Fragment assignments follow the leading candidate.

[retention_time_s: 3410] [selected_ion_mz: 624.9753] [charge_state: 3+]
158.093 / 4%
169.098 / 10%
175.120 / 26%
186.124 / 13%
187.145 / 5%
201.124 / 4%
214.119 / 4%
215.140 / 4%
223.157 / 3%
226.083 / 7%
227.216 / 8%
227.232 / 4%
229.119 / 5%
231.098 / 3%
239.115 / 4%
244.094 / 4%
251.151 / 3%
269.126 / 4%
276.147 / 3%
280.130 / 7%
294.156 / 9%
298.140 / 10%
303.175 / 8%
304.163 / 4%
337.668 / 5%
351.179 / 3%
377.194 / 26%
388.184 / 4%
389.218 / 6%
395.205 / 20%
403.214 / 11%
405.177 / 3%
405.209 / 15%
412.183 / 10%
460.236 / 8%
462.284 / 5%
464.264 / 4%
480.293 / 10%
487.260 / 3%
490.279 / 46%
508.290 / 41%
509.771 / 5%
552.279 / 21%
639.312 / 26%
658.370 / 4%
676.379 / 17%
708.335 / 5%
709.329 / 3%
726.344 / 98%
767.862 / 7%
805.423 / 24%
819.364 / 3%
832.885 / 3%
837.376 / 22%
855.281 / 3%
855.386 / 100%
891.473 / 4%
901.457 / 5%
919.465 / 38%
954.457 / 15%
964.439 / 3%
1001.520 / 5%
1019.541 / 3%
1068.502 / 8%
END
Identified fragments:
- 175.120: y1 +R
- 304.163: y2 +E
- 405.209: y3 +T
- 552.279: y4 +F
- 639.312: y5 +S
- 726.344: y6 +S
- 855.386: y7 +E
- 954.457: y8 +V
- 1068.502: y9 +N
- 294.156: b3 +GVH
- 395.205: b4 +T
- 508.290: b5 +I
- 303.175: b6 2+ +P
- 676.379: b7 +A
- 805.423: b8 +E
- 403.214: b8 2+
- 919.465: b9 +N
- 460.236: b9 2+
- 509.771: b10 2+ +V
- 158.093: y1-NH3
- 388.184: y3-NH3
- 708.335: y6-H2O
- 837.376: y7-H2O
- 276.147: b3-H2O
- 377.194: b4-H2O
- 490.279: b5-H2O
- 658.370: b7-H2O
- 901.457: b9-H2O
- 480.293: a5
- 891.473: a9
- 169.098: internal PA
- 186.124: internal NV-CO
- 187.145: internal TI-CO
- 201.124: internal VE-CO
- 214.119: internal NV
- 215.140: internal TI
- 226.083: internal EN-H2O
- 229.119: internal VE
- 231.098: internal TE
- 239.115: internal HT
- 244.094: internal EN
- 280.130: internal PAE-H2O
- 298.140: internal PAE
- 412.183: internal PAEN
Peptide: GVHTIPAENVESSFTER
Chance of being right: 99%
Monoisotopic mass: 1871.9014 Da
Protein match: Calcyclin-binding protein (cacybp, Q6NYG2)
Protein positions: 94-110
Taxon: Danio rerio
Observed mass: 1871.904 Da

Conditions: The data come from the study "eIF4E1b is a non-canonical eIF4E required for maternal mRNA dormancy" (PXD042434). Sample organism: Danio rerio. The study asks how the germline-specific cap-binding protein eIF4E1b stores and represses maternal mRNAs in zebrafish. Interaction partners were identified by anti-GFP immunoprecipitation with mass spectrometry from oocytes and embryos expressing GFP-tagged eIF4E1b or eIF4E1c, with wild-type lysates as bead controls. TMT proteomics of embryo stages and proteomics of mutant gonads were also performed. Protein cleavage by trypsin. Fragmentation mode: HCD.